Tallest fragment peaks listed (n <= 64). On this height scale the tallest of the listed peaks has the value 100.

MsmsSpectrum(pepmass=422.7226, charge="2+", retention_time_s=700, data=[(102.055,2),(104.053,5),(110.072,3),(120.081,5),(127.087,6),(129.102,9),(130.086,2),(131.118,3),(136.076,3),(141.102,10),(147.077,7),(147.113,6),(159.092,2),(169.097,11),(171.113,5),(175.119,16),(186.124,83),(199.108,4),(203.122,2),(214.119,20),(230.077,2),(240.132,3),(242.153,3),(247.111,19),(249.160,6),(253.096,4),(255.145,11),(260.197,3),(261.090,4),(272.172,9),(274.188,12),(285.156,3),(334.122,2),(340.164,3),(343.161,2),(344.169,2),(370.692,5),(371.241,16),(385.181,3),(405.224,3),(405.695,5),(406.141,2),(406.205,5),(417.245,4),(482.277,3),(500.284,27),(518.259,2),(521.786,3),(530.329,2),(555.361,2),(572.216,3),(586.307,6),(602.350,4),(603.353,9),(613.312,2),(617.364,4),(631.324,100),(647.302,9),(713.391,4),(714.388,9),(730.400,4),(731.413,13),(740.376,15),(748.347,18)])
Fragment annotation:
102.06 imm. E
104.05 imm. M
175.12 y1
186.12 a2
214.12 b2
255.15 y2-NH3
261.09 internal ME
272.17 y2
371.24 y3
482.28 y4-H2O
500.28 y4
613.31 y5-H2O
631.32 y5
730.40 y6
Peptide: NVMEVPR
Match probability: 99%
Modified residues: none; Molecular formula: C35H61N11O11S; Monoisotopic mass: 843.4273 Da; Bond coverage: 6 of 6; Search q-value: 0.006; Protein: Large ribosomal subunit protein uL5 (rplE, A0A1M6G908); Residues: 24-30; Neutral mass: 843.431 Da; Residues whose order the peaks leave open: none

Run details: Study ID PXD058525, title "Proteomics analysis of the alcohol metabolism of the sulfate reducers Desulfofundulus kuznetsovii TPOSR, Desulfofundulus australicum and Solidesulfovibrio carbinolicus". The sample: organism: Desulfofundulus kuznetsovii; strain: TPOSR; material: cells; genotype: wild type; treatment: electron donor: lactate (control); dose: 20 mM; time: mid-exponential phase; setting: 55 °C. The enzyme used for digestion was trypsin. Data were collected with HCD fragmentation on Orbitrap Exploris 480.